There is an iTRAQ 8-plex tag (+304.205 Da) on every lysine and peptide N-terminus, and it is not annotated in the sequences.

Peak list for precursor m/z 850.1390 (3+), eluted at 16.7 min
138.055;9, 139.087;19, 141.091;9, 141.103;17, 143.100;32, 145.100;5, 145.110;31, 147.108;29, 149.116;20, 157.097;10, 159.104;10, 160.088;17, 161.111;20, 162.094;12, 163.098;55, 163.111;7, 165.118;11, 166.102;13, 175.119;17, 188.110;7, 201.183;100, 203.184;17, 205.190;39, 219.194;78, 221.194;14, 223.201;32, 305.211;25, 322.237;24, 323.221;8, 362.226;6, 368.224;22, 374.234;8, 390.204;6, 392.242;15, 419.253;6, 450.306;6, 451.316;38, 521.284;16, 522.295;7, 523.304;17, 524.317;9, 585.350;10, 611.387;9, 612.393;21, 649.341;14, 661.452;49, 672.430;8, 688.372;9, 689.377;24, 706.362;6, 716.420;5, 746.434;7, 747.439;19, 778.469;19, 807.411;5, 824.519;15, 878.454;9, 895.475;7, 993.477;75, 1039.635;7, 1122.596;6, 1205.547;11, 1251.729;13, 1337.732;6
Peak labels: 451.316 -> y1 +K; 661.452 -> y3 +PL; 824.519 -> y4 +Y; 672.430 -> y6²⁺ +SK; 778.469 -> y8²⁺ +PD; 392.242 -> b1 +S; 521.284 -> b2 +E; 649.341 -> b3 +Q; 706.362 -> b4 +G; 807.411 -> b5 +T; 878.454 -> b6 +A; 993.477 -> b7 +D; 1205.547 -> b9 +PD; 895.475 -> int(PDSKY); 305.211 -> tag ion
Candidate sequences:
- SEQGTADPDSKYPLK: 99%
Elemental formula: C91[13C]21H182N27[15N]3O36
Monoisotopic mass: 2547.3949 Da
Order not fixed by the main ion series: P8-D9, S10-K11, P13-L14

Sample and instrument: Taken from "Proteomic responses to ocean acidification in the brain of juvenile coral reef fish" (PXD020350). Origin (species): Acanthochromis polyacanthus. The study examines how elevated CO2 (short-term, long-term developmental and inter-generational exposure) affects the brain proteome of 5-week-old juvenile spiny damselfish whose parents were either behaviourally sensitive or tolerant to elevated CO2. Pools of three brains per treatment and parental phenotype were labelled with iTRAQ 8-plex, giving two experiments (two family lines) each mixing four CO2 treatments for two parental phenotypes. Experimental condition: material: whole brain; time: juvenile, 5 weeks old; extract: protein, tryptic peptides, SCX fractionated; mixed channels: control and elevated CO2 (short-term, long-term, inter-generational) for sensitive and tolerant parental phenotypes. Peptides were produced with trypsin as the protease. The experiment used Q Exactive HF as its mass spectrometer.